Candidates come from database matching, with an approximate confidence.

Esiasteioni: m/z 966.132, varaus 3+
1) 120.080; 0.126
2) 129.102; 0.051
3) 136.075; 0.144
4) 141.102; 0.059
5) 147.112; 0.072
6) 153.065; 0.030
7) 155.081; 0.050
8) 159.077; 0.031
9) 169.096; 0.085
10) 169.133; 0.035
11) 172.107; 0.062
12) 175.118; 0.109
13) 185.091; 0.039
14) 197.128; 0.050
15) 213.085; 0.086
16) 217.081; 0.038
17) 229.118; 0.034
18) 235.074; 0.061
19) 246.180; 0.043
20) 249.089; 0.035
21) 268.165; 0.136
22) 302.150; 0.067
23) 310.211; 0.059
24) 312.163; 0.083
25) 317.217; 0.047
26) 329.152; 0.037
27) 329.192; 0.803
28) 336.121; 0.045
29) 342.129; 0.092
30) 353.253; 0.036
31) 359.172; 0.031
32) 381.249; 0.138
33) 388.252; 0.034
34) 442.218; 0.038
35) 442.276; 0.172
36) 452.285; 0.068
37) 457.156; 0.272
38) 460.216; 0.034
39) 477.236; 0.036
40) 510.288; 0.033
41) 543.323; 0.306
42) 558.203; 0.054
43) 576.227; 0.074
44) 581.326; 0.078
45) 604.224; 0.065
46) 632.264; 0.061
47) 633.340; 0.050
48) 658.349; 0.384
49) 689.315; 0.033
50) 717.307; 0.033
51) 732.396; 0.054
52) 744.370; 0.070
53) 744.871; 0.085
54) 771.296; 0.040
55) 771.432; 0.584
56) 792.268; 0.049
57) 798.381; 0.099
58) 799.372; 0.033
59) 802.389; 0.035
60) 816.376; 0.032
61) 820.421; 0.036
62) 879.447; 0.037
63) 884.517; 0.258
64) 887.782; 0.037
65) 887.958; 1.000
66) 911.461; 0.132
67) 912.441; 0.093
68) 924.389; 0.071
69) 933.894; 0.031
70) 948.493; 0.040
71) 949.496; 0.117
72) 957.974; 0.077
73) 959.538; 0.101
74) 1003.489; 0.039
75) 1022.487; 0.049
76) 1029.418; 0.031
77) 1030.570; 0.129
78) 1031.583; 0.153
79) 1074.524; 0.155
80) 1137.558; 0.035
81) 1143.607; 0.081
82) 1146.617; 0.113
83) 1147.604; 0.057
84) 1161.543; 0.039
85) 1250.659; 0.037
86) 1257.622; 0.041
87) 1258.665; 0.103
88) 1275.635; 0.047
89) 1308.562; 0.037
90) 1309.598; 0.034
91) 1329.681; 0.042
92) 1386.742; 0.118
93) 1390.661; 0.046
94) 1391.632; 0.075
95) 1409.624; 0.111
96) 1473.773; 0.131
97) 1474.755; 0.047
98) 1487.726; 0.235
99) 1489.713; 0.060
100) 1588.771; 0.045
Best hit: APVLAEGC(+57.02)LYSM(+15.99)TPDEDFIIDTLPGR
Estimated probability: 0.99
Mods: carbamidomethylation on C8 and oxidation on M12
Molecular formula: C127H198N30O43S2
Observed mass: 2895.374 Da
Interpreted peaks: 175.118 y1; 329.192 y3; 442.276 y4; 543.323 y5; 658.349 y6; 771.432 y7; 884.517 y8; 1031.583 y9; 1146.617 y10; 1487.726 y13; 744.370 y13^2; 1588.771 y14; 169.096 b2; 268.165 b3; 381.249 b4; 452.285 b5; 581.326 b6; 798.381 b8; 911.461 b9; 1074.524 b10; 312.163 y3-17; 1391.632 b13-18; 141.102 a2; 353.253 a4; 155.081 internal-PG; 169.133 internal-PV-28; 185.091 internal-PD-28; 197.128 internal-PV; 213.085 internal-PD; 217.081 internal-DT; 229.118 internal-ID; 235.074 internal-SM(+15.99); 249.089 internal-M(+15.99)T; 310.211 internal-PVL; 336.121 internal-SM(+15.99)T; 342.129 internal-PDE; 457.156 internal-PDED; 510.288 internal-PVLAE; 604.224 internal-PDEDF; 717.307 internal-PDEDFI; 120.080 imm F; 136.075 imm Y; 744.871 y13^2+i

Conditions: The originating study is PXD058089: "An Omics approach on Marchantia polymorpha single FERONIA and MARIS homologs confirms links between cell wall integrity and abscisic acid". The sample was sourced from Marchantia polymorpha. Sample conditions: run type: fraction series; material: thallus with rhizoids; pooled conditions: Tak-1, Tak-2, Mpfer-1, Mpmri-1; extract: strong cation exchange fractionation; fraction: SCX fraction 6. Protease for the digest: trypsin. Spectra were acquired by HCD fragmentation; the instrument was Q Exactive Plus.